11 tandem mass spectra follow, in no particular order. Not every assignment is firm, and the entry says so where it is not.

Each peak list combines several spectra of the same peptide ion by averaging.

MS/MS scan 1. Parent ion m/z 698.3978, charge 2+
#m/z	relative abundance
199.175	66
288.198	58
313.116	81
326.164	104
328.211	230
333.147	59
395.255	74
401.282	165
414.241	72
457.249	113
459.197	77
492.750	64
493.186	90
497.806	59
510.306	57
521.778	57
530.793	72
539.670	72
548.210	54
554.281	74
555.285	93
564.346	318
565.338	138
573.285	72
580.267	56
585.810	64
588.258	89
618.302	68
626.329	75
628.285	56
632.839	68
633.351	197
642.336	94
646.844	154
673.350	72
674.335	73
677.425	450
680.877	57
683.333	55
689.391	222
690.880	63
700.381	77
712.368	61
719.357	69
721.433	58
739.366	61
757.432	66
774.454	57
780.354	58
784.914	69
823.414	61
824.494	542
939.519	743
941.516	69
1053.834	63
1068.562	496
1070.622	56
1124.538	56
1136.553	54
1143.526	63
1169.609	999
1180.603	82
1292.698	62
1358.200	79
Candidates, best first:
1) LLTEDFLYLIR (secure, 99%)
Modifications: none
Chemical formula: C67H106N14O18
Share of listed intensity explained: 54%
Peak annotations: {"199.18": "a2", "288.20": "y2", "401.28": "y3", "459.20": "int LTED", "493.19": "int TEDF", "554.28": "b5-H2O", "564.35": "y4", "632.84": "y10-H2O++", "677.43": "y5", "689.39": "parent-H2O++", "719.36": "b6", "824.49": "y6", "939.52": "y7", "1068.56": "y8", "1169.61": "y9"}

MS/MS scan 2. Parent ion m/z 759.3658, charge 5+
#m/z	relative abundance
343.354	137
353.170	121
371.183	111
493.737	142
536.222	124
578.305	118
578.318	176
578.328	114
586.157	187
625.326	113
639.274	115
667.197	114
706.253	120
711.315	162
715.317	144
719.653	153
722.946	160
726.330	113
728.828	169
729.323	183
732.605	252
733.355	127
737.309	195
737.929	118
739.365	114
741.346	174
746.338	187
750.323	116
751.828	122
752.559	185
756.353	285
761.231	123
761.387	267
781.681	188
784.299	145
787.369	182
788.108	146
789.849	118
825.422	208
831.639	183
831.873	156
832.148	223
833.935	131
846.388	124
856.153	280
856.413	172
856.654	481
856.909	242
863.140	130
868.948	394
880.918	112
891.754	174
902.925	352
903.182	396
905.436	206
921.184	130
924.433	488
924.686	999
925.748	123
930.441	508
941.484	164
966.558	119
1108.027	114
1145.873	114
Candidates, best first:
1) PSSVVYFSHDEATASPQ[+0.9840]DHALERPPPAQEAPHPAR (favoured, 65%)
2) PSSVVYFSHDEATASPQDHALERPPPAQ[+0.9840]EAPHPAR (outside chance, 20%)
The peaks do not settle the modification site.
Peak annotations under the best match: {"353.17": "b4-H2O", "371.18": "b4", "493.74": "b9-H2O++", "625.33": "y17+++", "737.31": "b14-H2O++", "746.34": "b14++", "789.85": "b15++", "825.42": "y23+++", "868.95": "y16++", "902.93": "b17++", "905.44": "y8", "930.44": "y26+++", "1108.03": "y20++"}

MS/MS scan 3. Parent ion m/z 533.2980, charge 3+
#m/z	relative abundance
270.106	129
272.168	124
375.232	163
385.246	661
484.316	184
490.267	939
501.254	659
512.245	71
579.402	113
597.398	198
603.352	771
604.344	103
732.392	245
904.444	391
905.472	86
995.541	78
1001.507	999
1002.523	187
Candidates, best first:
1) LVTAVLPGDEIDSLR (secure, 99%)
Modifications: none
Chemical formula: C70H120N18O24
Share of listed intensity explained: 95%
Peak annotations: {"270.11": "int PGD", "375.23": "y3", "385.25": "b4", "484.32": "b5", "490.27": "y4", "501.25": "y9++", "512.25": "int PGDEI", "579.40": "b6-H2O", "597.40": "b6", "603.35": "y5", "732.39": "y6", "904.44": "y8", "995.54": "b10", "1001.51": "y9", "1002.52": "y9 13C"}

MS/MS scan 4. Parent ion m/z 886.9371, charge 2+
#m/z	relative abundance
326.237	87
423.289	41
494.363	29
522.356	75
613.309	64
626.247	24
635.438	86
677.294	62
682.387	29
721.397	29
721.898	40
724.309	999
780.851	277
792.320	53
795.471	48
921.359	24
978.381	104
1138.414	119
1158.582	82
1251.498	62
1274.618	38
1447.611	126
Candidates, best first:
1) LVIPVLC[+57.0215]GEDGGC[+57.0215]LDR (secure, 99%)
Modifications: carbamidomethylation on C7 and carbamidomethylation on C13
Chemical formula: C74H125N21O25S2
Share of listed intensity explained: 89%
Peak annotations: {"326.24": "b3", "423.29": "b4", "494.36": "a5", "522.36": "b5", "626.25": "y11++", "635.44": "b6", "677.29": "y6", "724.31": "y13++", "780.85": "y14++", "792.32": "y7", "795.47": "b7", "921.36": "y8", "978.38": "y9", "1138.41": "y10", "1251.50": "y11", "1447.61": "y13"}

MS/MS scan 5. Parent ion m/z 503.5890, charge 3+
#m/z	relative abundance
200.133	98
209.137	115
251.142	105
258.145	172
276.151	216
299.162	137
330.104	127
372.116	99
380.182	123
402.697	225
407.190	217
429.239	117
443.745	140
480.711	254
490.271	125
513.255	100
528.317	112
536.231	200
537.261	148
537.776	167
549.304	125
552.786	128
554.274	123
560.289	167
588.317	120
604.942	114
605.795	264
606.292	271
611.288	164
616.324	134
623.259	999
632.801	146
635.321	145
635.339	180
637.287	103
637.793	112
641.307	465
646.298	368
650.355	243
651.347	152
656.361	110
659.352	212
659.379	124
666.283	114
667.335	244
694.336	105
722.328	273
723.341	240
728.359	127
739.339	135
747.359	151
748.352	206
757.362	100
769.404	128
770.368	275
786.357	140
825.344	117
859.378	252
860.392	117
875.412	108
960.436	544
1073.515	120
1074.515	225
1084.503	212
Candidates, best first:
1) NIAHLTHVSEMEK (secure, 99%)
Modifications: none
Chemical formula: C64H105N19O21S
Share of listed intensity explained: 52%
Peak annotations: {"200.13": "a2", "251.14": "int HL", "258.15": "y2-H2O", "276.15": "y2", "299.16": "b3", "407.19": "y3", "443.75": "b8++", "480.71": "y8++", "536.23": "y4", "537.26": "y9++", "549.30": "b5", "605.80": "y10++", "606.29": "y10++ 13C", "623.26": "y5", "632.80": "y11-NH3++", "641.31": "y11++", "650.36": "b6", "722.33": "y6", "723.34": "y6 13C", "769.40": "b7-H2O", "770.37": "b7-NH3", "859.38": "y7", "860.39": "y7 13C", "960.44": "y8", "1073.52": "y9"}

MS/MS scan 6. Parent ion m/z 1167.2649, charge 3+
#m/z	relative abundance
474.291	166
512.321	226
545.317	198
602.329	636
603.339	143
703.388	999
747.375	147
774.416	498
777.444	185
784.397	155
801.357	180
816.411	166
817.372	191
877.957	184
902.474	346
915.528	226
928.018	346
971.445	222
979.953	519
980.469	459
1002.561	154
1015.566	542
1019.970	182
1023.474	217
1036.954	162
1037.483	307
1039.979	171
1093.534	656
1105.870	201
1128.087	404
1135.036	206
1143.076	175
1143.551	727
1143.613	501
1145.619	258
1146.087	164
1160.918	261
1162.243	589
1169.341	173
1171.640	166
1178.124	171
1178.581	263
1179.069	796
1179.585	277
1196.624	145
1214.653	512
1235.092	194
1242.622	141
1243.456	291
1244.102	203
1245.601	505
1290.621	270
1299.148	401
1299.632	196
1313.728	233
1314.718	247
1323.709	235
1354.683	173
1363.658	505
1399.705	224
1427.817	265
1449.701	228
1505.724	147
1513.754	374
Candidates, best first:
1) LIVSSHNYETTPSSEELAN[+0.9840]LVAQIQATGADIVK (probable, 90%)
Modifications: deamidation on N19
Chemical formula: C152H247N39O55
Share of listed intensity explained: 62%
Peak annotations: {"474.29": "y4", "545.32": "y5", "602.33": "y6", "603.34": "y6 13C", "703.39": "y7", "774.42": "y8", "902.47": "y9", "928.02": "y18++", "971.45": "b18-NH3++", "979.95": "b18++", "980.47": "b18++ 13C", "1015.57": "y10", "1037.48": "b19++", "1128.09": "y22++", "1135.04": "b21-NH3++", "1143.55": "b21++", "1143.61": "y11", "1178.58": "y23++", "1179.07": "b22++", "1179.59": "b22++ 13C", "1196.62": "y12-H2O", "1214.65": "y12", "1245.60": "b11", "1290.62": "b24-H2O++", "1299.63": "b24++", "1313.73": "y13", "1314.72": "y13 13C", "1354.68": "b25-H2O++", "1363.66": "b25++", "1449.70": "b27++", "1513.75": "b29++"}

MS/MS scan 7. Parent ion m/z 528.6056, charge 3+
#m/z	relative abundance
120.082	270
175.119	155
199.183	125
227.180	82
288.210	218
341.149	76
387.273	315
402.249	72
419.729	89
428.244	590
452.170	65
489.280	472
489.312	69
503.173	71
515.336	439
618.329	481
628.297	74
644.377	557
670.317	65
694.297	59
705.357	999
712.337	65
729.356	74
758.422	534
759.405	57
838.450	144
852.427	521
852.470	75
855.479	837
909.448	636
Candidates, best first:
1) LLNDDGTPNEQVIR (secure, 99%)
Modifications: none
Chemical formula: C66H110N20O25
Share of listed intensity explained: 54%
Peak annotations: {"175.12": "y1", "199.18": "a2", "227.18": "b2", "288.21": "y2", "341.15": "int PNE", "387.27": "y3", "419.73": "y7-NH3++", "428.24": "y7++", "515.34": "y4", "628.30": "b6", "644.38": "y5", "670.32": "y12-H2O++", "712.34": "b7-NH3", "729.36": "b7", "758.42": "y6", "838.45": "y7-NH3", "855.48": "y7"}

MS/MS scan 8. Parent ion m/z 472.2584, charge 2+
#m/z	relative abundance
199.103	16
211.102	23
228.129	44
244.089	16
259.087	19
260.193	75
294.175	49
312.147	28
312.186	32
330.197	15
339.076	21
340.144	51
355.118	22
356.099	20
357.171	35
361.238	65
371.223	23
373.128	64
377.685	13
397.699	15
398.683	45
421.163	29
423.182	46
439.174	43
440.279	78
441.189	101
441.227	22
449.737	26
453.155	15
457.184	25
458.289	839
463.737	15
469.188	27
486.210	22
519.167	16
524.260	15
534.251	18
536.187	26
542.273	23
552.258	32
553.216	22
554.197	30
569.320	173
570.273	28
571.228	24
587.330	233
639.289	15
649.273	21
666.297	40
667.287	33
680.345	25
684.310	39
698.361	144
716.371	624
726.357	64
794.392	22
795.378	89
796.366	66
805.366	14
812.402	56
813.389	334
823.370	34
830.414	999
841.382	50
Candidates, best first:
1) LNEEPTLK (secure, 99%)
Modifications: none
Chemical formula: C41H70N10O15
Share of listed intensity explained: 80%
Peak annotations: {"199.10": "int PT", "211.10": "b2-NH3", "228.13": "b2", "244.09": "int NE", "259.09": "int EE", "260.19": "y2", "294.18": "int PTL-H2O", "312.19": "int PTL", "340.14": "b3-NH3", "355.12": "int NEE-H2O", "357.17": "b3", "361.24": "y3", "373.13": "int NEE", "440.28": "y4-H2O", "441.23": "int EPTL", "457.18": "int EEPT", "458.29": "y4", "463.74": "parent-NH3++", "469.19": "b4-NH3", "486.21": "b4", "569.32": "y5-H2O", "587.33": "y5", "666.30": "b6-H2O", "667.29": "b6-NH3", "684.31": "b6", "698.36": "y6-H2O", "716.37": "y6", "812.40": "y7-H2O", "813.39": "y7-NH3", "830.41": "y7"}

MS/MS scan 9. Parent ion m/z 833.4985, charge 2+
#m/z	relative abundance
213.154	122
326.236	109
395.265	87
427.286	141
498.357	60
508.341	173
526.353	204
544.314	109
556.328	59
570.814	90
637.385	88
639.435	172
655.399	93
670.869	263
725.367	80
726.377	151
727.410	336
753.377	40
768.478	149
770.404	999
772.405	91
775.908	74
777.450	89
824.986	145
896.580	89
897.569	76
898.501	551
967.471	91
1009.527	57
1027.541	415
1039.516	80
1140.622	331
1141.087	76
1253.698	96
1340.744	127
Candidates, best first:
1) LVISLLEKPELQQR (secure, 99%)
Modifications: none
Chemical formula: C75H132N20O22
Share of listed intensity explained: 84%
Peak annotations: {"213.15": "b2", "326.24": "b3", "395.27": "b4-H2O", "427.29": "int ISLL", "498.36": "a5", "508.34": "b5-H2O", "526.35": "b5", "544.31": "y4", "570.81": "y9++", "639.44": "b6", "670.87": "y11++", "727.41": "y12++", "753.38": "y6-NH3", "768.48": "b7", "770.40": "y6", "824.99": "parent-NH3++", "896.58": "b8", "897.57": "b8 13C", "898.50": "y7", "1009.53": "y8-H2O", "1027.54": "y8", "1140.62": "y9", "1253.70": "y10", "1340.74": "y11"}

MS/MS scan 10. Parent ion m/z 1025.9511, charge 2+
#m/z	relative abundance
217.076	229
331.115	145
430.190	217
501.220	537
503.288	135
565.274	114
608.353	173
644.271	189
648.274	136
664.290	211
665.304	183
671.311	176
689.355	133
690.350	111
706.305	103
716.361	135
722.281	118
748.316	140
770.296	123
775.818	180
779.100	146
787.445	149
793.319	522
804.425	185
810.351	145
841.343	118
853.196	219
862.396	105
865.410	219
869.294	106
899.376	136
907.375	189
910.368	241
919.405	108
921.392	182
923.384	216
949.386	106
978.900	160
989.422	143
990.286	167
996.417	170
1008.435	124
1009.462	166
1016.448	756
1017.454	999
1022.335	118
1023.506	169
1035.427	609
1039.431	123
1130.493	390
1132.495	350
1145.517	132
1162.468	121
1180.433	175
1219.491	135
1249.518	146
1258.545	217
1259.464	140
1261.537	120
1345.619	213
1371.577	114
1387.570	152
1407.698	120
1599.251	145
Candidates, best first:
1) NSEVAYEQNPN[+0.9840]DADNLTR (probable, 95%)
Modifications: deamidation on N11
Chemical formula: C83H127N25O36
Share of listed intensity explained: 49%
Peak annotations: {"217.08": "int SE", "331.12": "b3", "430.19": "b4", "501.22": "b5", "503.29": "y4", "664.29": "b6", "665.30": "b6 13C", "689.36": "y6", "690.35": "y6 13C", "775.82": "y13++", "793.32": "b7", "919.41": "y8", "921.39": "b8", "1016.45": "y9", "1017.45": "parent-NH3++", "1035.43": "b9", "1130.49": "y10", "1132.50": "b10", "1258.55": "y11", "1387.57": "y12"}

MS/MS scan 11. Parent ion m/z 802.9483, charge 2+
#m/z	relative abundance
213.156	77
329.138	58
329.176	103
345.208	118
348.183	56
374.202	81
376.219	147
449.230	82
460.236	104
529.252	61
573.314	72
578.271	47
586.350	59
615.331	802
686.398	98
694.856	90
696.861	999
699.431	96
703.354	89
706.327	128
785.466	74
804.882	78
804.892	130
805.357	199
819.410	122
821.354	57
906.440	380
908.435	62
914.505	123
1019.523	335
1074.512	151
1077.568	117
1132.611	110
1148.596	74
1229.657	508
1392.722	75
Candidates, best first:
1) LVYPILSLQETSNK (secure, 99%)
Modifications: none
Chemical formula: C73H121N17O23
Share of listed intensity explained: 71%
Peak annotations: {"213.16": "b2", "329.18": "int SLQ", "348.18": "y3", "374.20": "int YPI", "376.22": "b3", "449.23": "y4", "578.27": "y5", "586.35": "b5", "615.33": "y11++", "696.86": "y12++", "699.43": "b6", "706.33": "y6", "819.41": "y7", "906.44": "y8", "1019.52": "y9", "1132.61": "y10", "1229.66": "y11", "1392.72": "y12"}

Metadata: The sample material stems from Zea mays. Spectra were acquired by CID fragmentation.